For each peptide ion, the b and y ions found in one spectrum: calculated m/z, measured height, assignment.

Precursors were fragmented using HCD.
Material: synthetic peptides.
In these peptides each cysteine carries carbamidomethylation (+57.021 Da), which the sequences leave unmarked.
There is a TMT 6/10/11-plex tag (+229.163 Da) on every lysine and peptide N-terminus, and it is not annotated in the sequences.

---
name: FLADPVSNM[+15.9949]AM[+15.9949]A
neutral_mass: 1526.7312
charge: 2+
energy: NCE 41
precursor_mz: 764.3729
mz: [237.090, 308.127, 377.239, 490.323, 561.360, 676.387, 773.440, 872.508, 959.540, 1073.583]
intensity: [7, 2, 16, 16, 14, 100, 12, 12, 4, 5]
ann: ["y2", "y3", "b1", "b2", "b3", "b4", "b5", "b6", "b7", "b8"]

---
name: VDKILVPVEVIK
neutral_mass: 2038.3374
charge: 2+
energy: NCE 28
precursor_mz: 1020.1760
mz: [329.239, 376.276, 444.266, 489.360, 563.884, 588.428, 717.471, 726.466, 776.000, 798.547, 801.523, 832.542, 856.060, 913.592, 914.608, 1012.660, 1027.692, 1125.745, 1126.760, 1238.828, 1322.881, 1451.924, 1550.992, 1596.086, 1664.076]
intensity: [11, 59, 28, 21, 6, 20, 8, 8, 14, 97, 10, 11, 19, 100, 48, 28, 28, 22, 73, 3, 4, 5, 4, 6, 6]
ann: ["b1", "y1", "b2", "y2", "b6^2+", "y3", "y4", "b9^2+", "b10^2+", "y10^2+", "b3", "b11^2+", "y11^2+", "y6", "b4", "y7", "b5", "y8", "b6", "y9", "b8", "b9", "b10", "y10", "b11"]

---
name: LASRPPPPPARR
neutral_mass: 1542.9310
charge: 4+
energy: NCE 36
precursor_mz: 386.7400
mz: [175.119, 250.159, 264.161, 298.685, 329.216, 343.254, 347.211, 377.742, 395.738, 401.235, 414.291, 426.269, 444.264, 457.280, 499.310, 501.323, 596.363, 601.349, 693.415, 790.468]
intensity: [53, 3, 2, 15, 46, 12, 22, 100, 17, 2, 12, 7, 6, 4, 15, 10, 14, 3, 7, 3]
ann: ["y1", "y4^2+", "y7^3+", "y5^2+", "b4^2+", "b1", "y6^2+", "b5^2+", "y7^2+", "y11^3+", "b2", "b6^2+", "y8^2+", "b11^3+", "y4", "b3", "y5", "y11^2+", "y6", "y7"]

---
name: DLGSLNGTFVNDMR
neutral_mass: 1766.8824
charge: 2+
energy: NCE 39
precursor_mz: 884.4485
mz: [175.119, 306.159, 345.197, 421.186, 458.281, 515.303, 535.229, 602.335, 634.298, 715.419, 781.366, 829.462, 886.483, 939.435, 987.531, 1053.478, 1134.599, 1166.562, 1233.668, 1253.594, 1310.616, 1423.700, 1462.738, 1593.778]
intensity: [19, 100, 43, 3, 10, 10, 2, 14, 2, 6, 2, 6, 3, 3, 5, 2, 2, 1, 1, 1, 3, 4, 2, 1]
ann: ["y1", "y2", "b1", "y3", "b2", "b3", "y4", "b4", "y5", "b5", "y6", "b6", "b7", "y8", "b8", "y9", "b9", "y10", "b10", "y11", "y12", "y13", "b12", "b13"]

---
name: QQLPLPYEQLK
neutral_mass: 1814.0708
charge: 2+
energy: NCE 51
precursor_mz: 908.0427
mz: [358.229, 376.276, 486.287, 489.360, 599.371, 617.418, 696.424, 746.461, 809.508]
intensity: [100, 13, 63, 6, 14, 2, 2, 2, 1]
ann: ["b1", "y1", "b2", "y2", "b3", "y3", "b4", "y4", "b5"]

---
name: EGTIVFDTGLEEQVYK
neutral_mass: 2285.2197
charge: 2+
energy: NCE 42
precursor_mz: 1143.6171
mz: [359.213, 376.276, 416.234, 517.282, 539.339, 630.366, 638.407, 729.434, 766.466, 876.503, 895.509, 991.530, 1024.551, 1092.578, 1149.599, 1194.657, 1262.683, 1295.704, 1391.726]
intensity: [33, 45, 25, 100, 46, 68, 15, 46, 9, 11, 5, 25, 4, 4, 8, 3, 3, 3, 3]
ann: ["b1", "y1", "b2", "b3", "y2", "b4", "y3", "b5", "y4", "b6", "y5", "b7", "y6", "b8", "b9", "y8", "b10", "y9", "b11"]

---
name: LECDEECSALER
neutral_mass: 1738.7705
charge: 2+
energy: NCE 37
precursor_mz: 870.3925
mz: [175.119, 304.162, 343.254, 417.246, 472.297, 488.283, 575.315, 632.328, 735.345, 747.354, 864.388, 876.397, 993.431, 1005.440, 1108.458, 1165.470, 1252.502, 1268.488, 1323.539, 1397.531, 1436.624, 1565.666]
intensity: [100, 10, 48, 10, 47, 15, 15, 21, 34, 80, 24, 52, 75, 49, 16, 17, 21, 37, 25, 38, 9, 26]
ann: ["y1", "y2", "b1", "y3", "b2", "y4", "y5", "b3", "y6", "b4", "y7", "b5", "y8", "b6", "y9", "b7", "b8", "y10", "b9", "y11", "b10", "b11"]

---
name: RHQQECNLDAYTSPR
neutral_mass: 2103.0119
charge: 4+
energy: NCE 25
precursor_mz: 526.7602
mz: [175.119, 230.629, 272.172, 312.161, 356.845, 359.204, 390.227, 394.859, 432.554, 454.749, 460.251, 470.896, 534.764, 591.785, 623.315, 648.327, 694.352, 705.841, 741.359, 791.352, 809.379, 822.891]
intensity: [5, 2, 6, 9, 2, 18, 3, 16, 8, 8, 72, 21, 15, 100, 35, 21, 29, 67, 63, 5, 31, 8]
ann: ["y1", "y4^2+", "y2", "y5^2+", "b6^3+", "y3", "b4^2+", "b7^3+", "b8^3+", "b5^2+", "y4", "b9^3+", "b6^2+", "b7^2+", "y5", "b8^2+", "y6", "b9^2+", "b10^2+", "y13^2+", "y7", "b11^2+"]

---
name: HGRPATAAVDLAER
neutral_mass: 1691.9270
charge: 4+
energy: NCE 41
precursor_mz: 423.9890
mz: [175.119, 244.645, 290.679, 304.162, 331.193, 367.229, 374.724, 375.199, 424.251, 425.248, 460.767, 488.283, 496.285, 545.820, 580.352, 603.310, 702.378, 849.489, 920.526, 991.563]
intensity: [62, 1, 8, 24, 2, 6, 6, 81, 5, 39, 100, 57, 87, 9, 3, 73, 4, 2, 5, 4]
ann: ["y1", "y4^2+", "b3^2+", "y2", "b8^3+", "b1", "b5^2+", "y3", "b2", "b6^2+", "b7^2+", "y4", "b8^2+", "b9^2+", "b3", "y5", "y6", "b6", "b7", "b8"]

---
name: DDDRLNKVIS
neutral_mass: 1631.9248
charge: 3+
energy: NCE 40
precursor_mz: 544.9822
mz: [219.134, 345.197, 366.180, 460.224, 479.743, 529.848, 575.251, 587.361, 644.875, 658.372, 675.460, 707.906, 789.503, 902.587, 958.479]
intensity: [8, 25, 22, 100, 8, 45, 43, 95, 25, 2, 8, 5, 8, 8, 8]
ann: ["y2", "b1", "b4^2+", "b2", "b6^2+", "y7^2+", "b3", "y8^2+", "y9^2+", "b7^2+", "y4", "b8^2+", "y5", "y6", "b6"]